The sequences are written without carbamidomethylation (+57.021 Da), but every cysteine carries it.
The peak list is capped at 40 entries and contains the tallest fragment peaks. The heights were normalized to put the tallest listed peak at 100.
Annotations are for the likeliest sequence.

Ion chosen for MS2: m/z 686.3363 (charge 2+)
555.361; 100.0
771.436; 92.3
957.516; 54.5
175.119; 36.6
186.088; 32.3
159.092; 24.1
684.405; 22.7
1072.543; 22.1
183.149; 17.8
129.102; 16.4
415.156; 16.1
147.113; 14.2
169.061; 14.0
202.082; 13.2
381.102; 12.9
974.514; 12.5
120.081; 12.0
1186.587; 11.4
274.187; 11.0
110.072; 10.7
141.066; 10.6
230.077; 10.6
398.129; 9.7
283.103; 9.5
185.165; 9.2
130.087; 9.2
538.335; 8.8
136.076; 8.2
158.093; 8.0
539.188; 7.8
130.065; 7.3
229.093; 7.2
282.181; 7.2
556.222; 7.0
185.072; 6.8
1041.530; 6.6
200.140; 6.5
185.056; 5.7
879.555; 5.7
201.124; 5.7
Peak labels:
158.093,a2
159.092,Imm-W
169.061,b2-NH3
175.119,y1
186.088,b2
202.082,ND-CO internal
229.093,NN internal
230.077,ND internal
274.187,y2
282.181,PAL internal
283.103,b3-NH3
398.129,b4-NH3
415.156,b4
538.335,y5-NH3
555.361,y5
684.405,y6
771.436,y7
957.516,y8
1072.543,y9
1186.587,y10
Interpretation: ANNDWSEPALVR
Estimated confidence: 0.99
Other possibilities: -
Elemental formula: C59H90N18O20
Calculated monoisotopic mass: 1370.6579 Da
Error: +0.1 ppm
Matched intensity: 73%
Bonds covered: 8 of 11
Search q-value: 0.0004
Species: Spodoptera frugiperda
Neutral mass: 1370.658 Da
Residues the ladder does not order: A1-N2, P8-L10

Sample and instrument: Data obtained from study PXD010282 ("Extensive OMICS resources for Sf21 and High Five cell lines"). Organisms in this study: Spodoptera frugiperda and Trichoplusia ni. Recorded for this sample: strain: Sf21; material: cells; extract: tryptic peptides, high pH reversed-phase prefractionated; method: MaxQuant Andromeda peak list, HCD FTMS. enzyme=trypsin. Note that fragments of known charge are reported as if singly charged.